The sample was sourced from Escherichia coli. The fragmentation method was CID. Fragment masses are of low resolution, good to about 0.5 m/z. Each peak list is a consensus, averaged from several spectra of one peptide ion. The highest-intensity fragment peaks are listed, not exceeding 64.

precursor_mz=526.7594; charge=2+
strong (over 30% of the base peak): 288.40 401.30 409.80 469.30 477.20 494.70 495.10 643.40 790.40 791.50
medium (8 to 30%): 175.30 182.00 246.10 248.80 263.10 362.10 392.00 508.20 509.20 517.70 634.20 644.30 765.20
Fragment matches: 175.30 [y1 +R]; 288.40 [y2 +L]; 401.30 [y3 +I]; 643.40 [y5 +IE]; 790.40 [y6 +M[Oxidation]]; 469.30 [y7++ +M[Oxidation]]; 263.10 [b2 +DM[Oxidation]]; 765.20 [b6]; 392.00 [b3-H2O]; 634.20 [b5-H2O]; 517.70 [prec-H2O++]; 644.30 [y5 M+1]; 791.50 [y6 M+1]
Top hit: DM[Oxidation]M[Oxidation]IEILR
Posterior probability: 99%
Other contenders: none found
Bonds covered: 6 of 7; Source protein: Bacterioferritin (bfr, P0ABD3); Residues: 118-125; Taxon: Escherichia coli